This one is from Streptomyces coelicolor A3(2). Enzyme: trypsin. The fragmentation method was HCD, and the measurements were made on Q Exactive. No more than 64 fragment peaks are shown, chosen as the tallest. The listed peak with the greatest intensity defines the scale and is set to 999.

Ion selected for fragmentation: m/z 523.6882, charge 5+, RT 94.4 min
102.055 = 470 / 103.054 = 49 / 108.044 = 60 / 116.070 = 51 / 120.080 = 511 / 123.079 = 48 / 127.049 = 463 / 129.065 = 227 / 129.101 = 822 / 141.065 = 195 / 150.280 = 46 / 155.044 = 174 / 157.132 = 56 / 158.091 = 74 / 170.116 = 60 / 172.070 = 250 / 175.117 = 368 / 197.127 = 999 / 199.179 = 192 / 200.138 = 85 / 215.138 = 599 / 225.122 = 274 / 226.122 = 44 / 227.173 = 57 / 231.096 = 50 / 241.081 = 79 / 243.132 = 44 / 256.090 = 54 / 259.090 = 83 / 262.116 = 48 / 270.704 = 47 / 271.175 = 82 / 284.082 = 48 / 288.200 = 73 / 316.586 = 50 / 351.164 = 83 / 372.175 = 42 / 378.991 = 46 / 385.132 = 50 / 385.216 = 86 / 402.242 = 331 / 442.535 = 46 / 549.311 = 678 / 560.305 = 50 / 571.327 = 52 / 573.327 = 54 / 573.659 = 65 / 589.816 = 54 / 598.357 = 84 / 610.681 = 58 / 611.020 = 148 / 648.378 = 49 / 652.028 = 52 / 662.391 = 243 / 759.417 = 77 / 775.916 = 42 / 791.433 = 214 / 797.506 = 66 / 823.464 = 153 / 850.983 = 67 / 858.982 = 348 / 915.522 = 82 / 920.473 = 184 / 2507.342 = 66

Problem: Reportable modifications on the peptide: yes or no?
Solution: No, none.

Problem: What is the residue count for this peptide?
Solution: 22 residues.

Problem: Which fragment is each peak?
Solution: 102.055 = a1, 120.080 = immonium F, 158.091 = y1-NH3, 172.070 = internal-GN, 175.117 = y1, 199.179 = internal-LL-CO, 200.138 = internal-AK, 215.138 = a2, 225.122 = b2-H2O, 227.173 = internal-LL, 231.096 = internal-EE-CO, 241.081 = internal-EE-H2O, 243.132 = b2, 259.090 = internal-EE, 262.116 = internal-FN, 271.175 = y2-NH3, 288.200 = y2, 372.175 = internal-EEL, 385.216 = y3-NH3, 402.242 = y3, 549.311 = y4, 560.305 = y9++, 610.681 = y15+++, 648.378 = y16+++, 662.391 = y5, 759.417 = y12++, 791.433 = y6, 823.464 = y13++, 858.982 = y14++, 915.522 = y15++, 920.473 = y7

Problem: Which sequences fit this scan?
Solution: ELGNEELLAKLREAKEELFNLR
How sure: secure

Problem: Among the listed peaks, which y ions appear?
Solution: y1, y2, y3, y4, y5, y6, y7, y9, y12, y13, y14, y15 and y16.